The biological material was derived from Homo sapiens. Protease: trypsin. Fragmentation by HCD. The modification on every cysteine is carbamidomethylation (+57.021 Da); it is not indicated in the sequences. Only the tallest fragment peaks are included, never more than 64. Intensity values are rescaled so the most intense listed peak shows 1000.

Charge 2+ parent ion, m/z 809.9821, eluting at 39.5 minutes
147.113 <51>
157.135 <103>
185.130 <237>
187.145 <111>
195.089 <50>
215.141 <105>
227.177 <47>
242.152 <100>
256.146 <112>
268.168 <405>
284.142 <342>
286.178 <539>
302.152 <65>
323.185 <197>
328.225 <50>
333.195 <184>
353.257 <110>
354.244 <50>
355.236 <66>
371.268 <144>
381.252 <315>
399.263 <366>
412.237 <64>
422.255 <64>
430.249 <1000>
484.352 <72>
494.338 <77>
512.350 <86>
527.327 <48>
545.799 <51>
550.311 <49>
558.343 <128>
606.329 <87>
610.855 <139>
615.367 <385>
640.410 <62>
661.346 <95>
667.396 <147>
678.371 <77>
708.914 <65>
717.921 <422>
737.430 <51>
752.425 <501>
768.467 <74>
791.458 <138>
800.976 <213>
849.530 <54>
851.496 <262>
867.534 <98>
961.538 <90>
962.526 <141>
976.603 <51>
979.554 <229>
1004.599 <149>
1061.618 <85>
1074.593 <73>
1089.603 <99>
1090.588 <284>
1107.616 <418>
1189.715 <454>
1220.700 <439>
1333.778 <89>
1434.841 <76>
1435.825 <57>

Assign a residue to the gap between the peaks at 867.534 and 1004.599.
Peak-to-peak difference 137.065; matches histidine (H), residue mass 137.059.

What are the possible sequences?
{"IATLLQQVHGKPWK": "almost certain"}

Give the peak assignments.
147.11 is y1+; 157.14 is a2+; 185.13 is b2+; 187.15 is int. TL-CO; 195.09 is int. HG; 215.14 is int. TL; 227.18 is int. LL; 242.15 is int. LQ; 256.15 is int. PW-CO; 268.17 is b3-H2O+; 284.14 is int. PW; 286.18 is b3+; 323.19 is int. HGK; 328.23 is int. TLL; 333.20 is y2+; 355.24 is int. LLQ; 371.27 is a4+; 381.25 is b4-H2O+; 399.26 is b4+; 412.24 is y3-H2O+; 422.26 is int. VHGK; 430.25 is y3+; 484.35 is a5+; 494.34 is b5-H2O+; 512.35 is b5+; 545.80 is y9-NH3++; 558.34 is y4+; 610.86 is y10++; 615.37 is y5+; 640.41 is b6+; 667.40 is y11++; 708.91 is y12-H2O++; 717.92 is y12++; 752.43 is y6+; 768.47 is b7+; 800.98 is parent-H2O++; 849.53 is b8-H2O+; 851.50 is y7+; 867.53 is b8+; 962.53 is y8-NH3+; 976.60 is a9+; 979.55 is y8+; 1004.60 is b9+; 1061.62 is b10+; 1090.59 is y9-NH3+; 1107.62 is y9+; 1189.72 is b11+; 1220.70 is y10+; 1333.78 is y11+; 1434.84 is y12+

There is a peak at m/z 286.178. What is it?
m/z 286.178 is due to b3+, that is, the first 3 residues (IAT), charge 1+.

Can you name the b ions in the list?
b2, b3, b4, b5, b6, b7, b8, b9, b10 and b11.